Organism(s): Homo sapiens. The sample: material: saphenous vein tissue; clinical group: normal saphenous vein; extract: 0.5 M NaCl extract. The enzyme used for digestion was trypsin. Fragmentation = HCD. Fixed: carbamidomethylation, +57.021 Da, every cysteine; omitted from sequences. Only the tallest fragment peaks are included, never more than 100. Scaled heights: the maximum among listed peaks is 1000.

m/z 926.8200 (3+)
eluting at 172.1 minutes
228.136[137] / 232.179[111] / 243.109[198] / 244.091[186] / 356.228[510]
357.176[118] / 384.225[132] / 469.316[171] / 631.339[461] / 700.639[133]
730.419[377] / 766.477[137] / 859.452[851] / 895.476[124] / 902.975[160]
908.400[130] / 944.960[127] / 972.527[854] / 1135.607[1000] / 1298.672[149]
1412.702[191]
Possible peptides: {"LKNIPTVNENLENYYLEVNQLEK as its M+1 isotope": "90%"}
Modified residues: none
Share of listed intensity explained: 85%
Backbone bonds with an ion: 10 of 22
Protein: Lumican (LUM, P51884)
Location: 266-288
Measured neutral mass: 2777.438 Da (M+1 peak)
Order taken from the database: L1-N3, P5-V7, N8-E12, N19-K23
What each peak is: int NI 228.14; int NQ 243.11; int NE 244.09; b3 356.23; int ENL 357.18; b4 469.32; y5 631.34; y6 730.42; b7 766.48; y7 859.45; y8 972.53; y9 1135.61; y10 1298.67; y11 1412.70